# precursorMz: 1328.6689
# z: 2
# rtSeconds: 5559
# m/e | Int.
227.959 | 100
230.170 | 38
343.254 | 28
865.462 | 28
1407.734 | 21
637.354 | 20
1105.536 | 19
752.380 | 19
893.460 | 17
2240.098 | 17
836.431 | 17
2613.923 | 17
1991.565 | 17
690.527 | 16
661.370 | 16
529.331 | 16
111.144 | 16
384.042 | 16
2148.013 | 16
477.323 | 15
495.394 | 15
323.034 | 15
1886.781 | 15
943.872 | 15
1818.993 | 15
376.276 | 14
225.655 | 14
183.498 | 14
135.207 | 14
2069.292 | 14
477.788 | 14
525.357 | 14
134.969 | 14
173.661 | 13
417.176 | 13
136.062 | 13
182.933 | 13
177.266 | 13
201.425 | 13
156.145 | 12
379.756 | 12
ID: (tmt)-IWC(cam)FGPDGTGPNFILDC(cam)TK(tmt)
Probability: 0.99
Error: +0.1 ppm
Source protein: Eukaryotic translation elongation factor 2 (eEF2, P13060)
Species: Drosophila melanogaster
Residues whose order the peaks leave open: C3-F4, P6-D7, G8-I14
Explained peaks: 230.17 is tag ion, 343.25 is b(1)+, 376.28 is y(1)+, 417.18 is FGPD internal, 477.32 is y(2)+, 529.33 is b(2)+, 637.35 is y(3)+, 661.37 is a(3)+, 752.38 is y(4)+, 836.43 is b(4)+, 865.46 is y(5)+, 893.46 is b(5)+, 1105.54 is b(7)+

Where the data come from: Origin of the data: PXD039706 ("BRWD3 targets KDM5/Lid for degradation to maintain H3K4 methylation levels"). Species sampled: Drosophila melanogaster. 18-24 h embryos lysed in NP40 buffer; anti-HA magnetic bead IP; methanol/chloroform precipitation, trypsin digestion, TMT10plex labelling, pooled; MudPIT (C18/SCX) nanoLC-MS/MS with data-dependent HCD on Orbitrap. Experimental condition: material: embryos; time: 18-24 h after egg laying; extract: anti-HA immunoprecipitation; mixed conditions: BRWD3-HA IP and Oregon-R control IP, 3 replicates each. Proteolysis: trypsin. Run on Orbitrap Fusion, fragmented with HCD.